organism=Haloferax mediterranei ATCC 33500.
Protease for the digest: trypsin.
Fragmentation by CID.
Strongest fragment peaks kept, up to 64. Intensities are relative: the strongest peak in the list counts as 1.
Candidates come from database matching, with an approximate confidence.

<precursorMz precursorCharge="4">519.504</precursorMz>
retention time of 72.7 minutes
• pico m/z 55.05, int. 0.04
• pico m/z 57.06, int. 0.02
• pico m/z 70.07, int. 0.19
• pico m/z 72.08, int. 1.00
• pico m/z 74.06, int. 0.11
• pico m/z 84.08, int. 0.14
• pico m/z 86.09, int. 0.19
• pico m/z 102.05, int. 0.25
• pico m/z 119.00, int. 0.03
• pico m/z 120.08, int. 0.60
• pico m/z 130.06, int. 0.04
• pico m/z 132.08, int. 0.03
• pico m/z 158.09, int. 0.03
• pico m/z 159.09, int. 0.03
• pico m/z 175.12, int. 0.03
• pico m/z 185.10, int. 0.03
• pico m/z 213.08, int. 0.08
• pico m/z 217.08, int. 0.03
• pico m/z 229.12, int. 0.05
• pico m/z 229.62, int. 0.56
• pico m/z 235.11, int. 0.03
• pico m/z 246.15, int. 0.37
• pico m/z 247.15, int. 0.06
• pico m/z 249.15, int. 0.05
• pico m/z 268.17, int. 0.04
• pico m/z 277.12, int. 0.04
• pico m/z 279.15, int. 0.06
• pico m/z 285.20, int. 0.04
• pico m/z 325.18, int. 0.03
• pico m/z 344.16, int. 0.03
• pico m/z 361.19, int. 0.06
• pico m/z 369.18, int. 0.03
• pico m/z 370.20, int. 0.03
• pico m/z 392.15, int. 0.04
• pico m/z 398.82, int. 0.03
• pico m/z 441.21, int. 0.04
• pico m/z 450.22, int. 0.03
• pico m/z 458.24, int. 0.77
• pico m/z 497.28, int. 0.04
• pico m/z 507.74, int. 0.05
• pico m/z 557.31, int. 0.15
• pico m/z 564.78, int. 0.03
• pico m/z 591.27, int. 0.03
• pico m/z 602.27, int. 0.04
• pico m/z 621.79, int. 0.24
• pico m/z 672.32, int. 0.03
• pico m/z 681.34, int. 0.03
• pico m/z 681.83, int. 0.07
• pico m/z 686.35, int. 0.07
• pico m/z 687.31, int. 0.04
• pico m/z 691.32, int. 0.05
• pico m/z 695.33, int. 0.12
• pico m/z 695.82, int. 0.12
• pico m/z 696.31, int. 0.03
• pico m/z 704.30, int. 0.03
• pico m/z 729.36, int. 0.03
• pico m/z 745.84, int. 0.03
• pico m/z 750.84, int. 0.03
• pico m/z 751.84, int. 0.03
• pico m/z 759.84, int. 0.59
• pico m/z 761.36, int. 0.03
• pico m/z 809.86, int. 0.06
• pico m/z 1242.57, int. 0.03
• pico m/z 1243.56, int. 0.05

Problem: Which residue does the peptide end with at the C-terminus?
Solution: The residue is arginine (R).

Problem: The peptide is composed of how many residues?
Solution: Its length is 17 residues.

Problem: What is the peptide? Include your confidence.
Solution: KRPDWTDDLDFEVPDAR
Confidence: 0.99

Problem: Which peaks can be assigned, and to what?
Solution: 175.12 is y(1) | 246.15 is y(2) | 361.19 is y(3) | 458.24 is y(4) | 229.62 is y(4)^2 | 557.31 is y(5) | 279.15 is y(5)^2 | 686.35 is y(6) | 285.20 is b(2) | 497.28 is b(4) | 249.15 is b(4)^2 | 450.22 is b(7)^2 | 507.74 is b(8)^2 | 1242.57 is b(10) | 621.79 is b(10)^2 | 695.33 is b(11)^2 | 759.84 is b(12)^2 | 158.09 is y(1)-17 | 344.16 is y(3)-17 | 441.21 is y(4)-17 | 268.17 is b(2)-17 | 750.84 is b(12)-18^2 | 217.08 is TD internal | 277.12 is FE internal | 392.15 is DFE internal | 70.07 is imm(P) | 72.08 is imm(V) | 74.06 is imm(T) | 84.08 is imm(K-17) | 86.09 is imm(L/I) | 102.05 is imm(E) | 120.08 is imm(F) | 1243.56 is b(10)+i

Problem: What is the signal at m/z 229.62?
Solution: m/z 229.62, ion y(4)^2, the last 4 residues (PDAR), charge 2+.

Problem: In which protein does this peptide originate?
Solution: 4Fe-4S dicluster domain-containing protein (hdrD, I3R150), residues 420 to 436.

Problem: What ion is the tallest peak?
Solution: m/z 72.08 corresponds to imm(V), i.e. the immonium ion of valine.

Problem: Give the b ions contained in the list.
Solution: b2, b4, b7, b8, b10, b11 and b12.